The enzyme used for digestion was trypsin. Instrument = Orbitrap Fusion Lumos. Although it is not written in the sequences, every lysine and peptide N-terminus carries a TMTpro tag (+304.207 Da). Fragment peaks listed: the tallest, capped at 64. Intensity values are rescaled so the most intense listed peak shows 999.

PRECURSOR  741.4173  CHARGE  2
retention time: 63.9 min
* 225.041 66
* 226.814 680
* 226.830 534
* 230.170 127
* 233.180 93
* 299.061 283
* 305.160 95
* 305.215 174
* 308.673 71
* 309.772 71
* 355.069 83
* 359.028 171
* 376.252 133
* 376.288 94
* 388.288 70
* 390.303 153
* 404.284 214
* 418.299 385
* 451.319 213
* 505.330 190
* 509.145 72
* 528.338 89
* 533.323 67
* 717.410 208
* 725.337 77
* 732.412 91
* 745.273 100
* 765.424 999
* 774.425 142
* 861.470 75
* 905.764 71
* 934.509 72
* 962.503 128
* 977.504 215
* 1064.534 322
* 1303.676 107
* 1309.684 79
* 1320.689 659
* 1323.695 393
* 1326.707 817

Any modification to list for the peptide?
No, none to report.

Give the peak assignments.
765.424 y7
977.504 y9 +PD
1064.534 y10 +S
418.299 b1 +I
505.330 b2 +S
717.410 b4 +PD
774.425 b5 +G
861.470 b6 +S
962.503 b7 +T
305.160 y2-NH3
390.303 a1
934.509 a7
732.412 precursor-H2O++
305.215 intact tag

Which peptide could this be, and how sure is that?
{"ISPDGSTVVFR": "99%"}

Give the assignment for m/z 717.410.
m/z 717.410, ion b4, the first 4 residues (ISPD), charge 1+.

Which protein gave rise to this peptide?
Putative TolB protein (Bd3356, Q6MI23), residues 437 to 447.

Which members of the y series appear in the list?
y7, y9 and y10.

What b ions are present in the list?
b1, b2, b4, b5, b6 and b7.